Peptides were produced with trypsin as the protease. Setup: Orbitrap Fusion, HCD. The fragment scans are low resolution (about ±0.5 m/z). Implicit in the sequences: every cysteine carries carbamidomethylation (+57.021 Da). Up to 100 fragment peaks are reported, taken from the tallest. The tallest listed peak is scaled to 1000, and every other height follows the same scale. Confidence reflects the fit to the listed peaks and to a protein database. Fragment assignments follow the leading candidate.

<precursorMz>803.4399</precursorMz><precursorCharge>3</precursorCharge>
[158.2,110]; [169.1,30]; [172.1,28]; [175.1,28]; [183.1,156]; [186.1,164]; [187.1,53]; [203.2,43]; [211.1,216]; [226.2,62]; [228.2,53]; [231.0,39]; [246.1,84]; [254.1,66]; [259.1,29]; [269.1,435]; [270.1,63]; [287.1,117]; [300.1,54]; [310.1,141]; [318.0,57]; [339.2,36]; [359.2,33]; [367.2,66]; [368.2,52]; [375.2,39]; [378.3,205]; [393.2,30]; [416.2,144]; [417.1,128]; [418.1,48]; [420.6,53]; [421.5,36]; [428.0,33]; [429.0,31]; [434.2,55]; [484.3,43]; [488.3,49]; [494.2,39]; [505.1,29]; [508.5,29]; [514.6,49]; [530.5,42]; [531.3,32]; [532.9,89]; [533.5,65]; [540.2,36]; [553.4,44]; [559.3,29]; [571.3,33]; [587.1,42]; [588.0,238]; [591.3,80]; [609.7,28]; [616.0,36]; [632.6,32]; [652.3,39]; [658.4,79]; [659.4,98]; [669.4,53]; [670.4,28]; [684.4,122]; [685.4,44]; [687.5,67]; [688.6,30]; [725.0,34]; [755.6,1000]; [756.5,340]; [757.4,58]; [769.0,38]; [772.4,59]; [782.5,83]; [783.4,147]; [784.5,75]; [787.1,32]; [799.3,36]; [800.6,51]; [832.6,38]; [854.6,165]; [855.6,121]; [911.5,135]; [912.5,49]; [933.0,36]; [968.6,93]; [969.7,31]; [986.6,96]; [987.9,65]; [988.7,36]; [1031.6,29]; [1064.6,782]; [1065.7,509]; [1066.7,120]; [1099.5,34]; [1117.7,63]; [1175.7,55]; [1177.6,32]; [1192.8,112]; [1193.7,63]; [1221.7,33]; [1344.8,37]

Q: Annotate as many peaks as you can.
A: 175.1 is y1 +R | 246.1 is y2 +A | 375.2 is y3 +E | 488.3 is y4 +L | 658.4 is y6 +AV | 755.6 is y7 +P | 378.3 is y7^2 | 854.6 is y8 +V | 1064.6 is y10 +PI | 532.9 is y10^2 | 1192.8 is y11 +Q | 186.1 is b2 +NA | 287.1 is b3 +T | 434.2 is b4 +F | 687.5 is b7 +PGV | 800.6 is b8 +I | 986.6 is b10 +GE | 559.3 is b11^2 +M | 1344.8 is b13 +VQ | 228.2 is y2-H2O | 588.0 is y11-H2O^2 | 169.1 is b2-NH3 | 269.1 is b3-H2O | 416.2 is b4-H2O | 571.3 is b6-NH3 | 669.4 is b7-H2O | 782.5 is b8-H2O | 783.4 is b8-NH3 | 968.6 is b10-H2O | 659.4 is a7 | 158.2 is a2 or y1-NH3 | 911.5 is b18^2 or y17^2 | 688.6 is b7 13C | 756.5 is y7 13C | 784.5 is b8-NH3 13C | 969.7 is b10-H2O 13C | 1065.7 is y10 13C | 1193.7 is y11 13C

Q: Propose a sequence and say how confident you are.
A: NATFPGVIGEMVQPIVPAVLEAR
Certainty: 0.99

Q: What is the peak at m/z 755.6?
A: m/z 755.6, ion y7, the last 7 residues (PAVLEAR), charge 1+.

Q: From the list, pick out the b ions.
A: b2, b3, b4, b7, b8, b10, b11 and b13.

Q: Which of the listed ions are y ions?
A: y1, y2, y3, y4, y6, y7, y8, y10 and y11.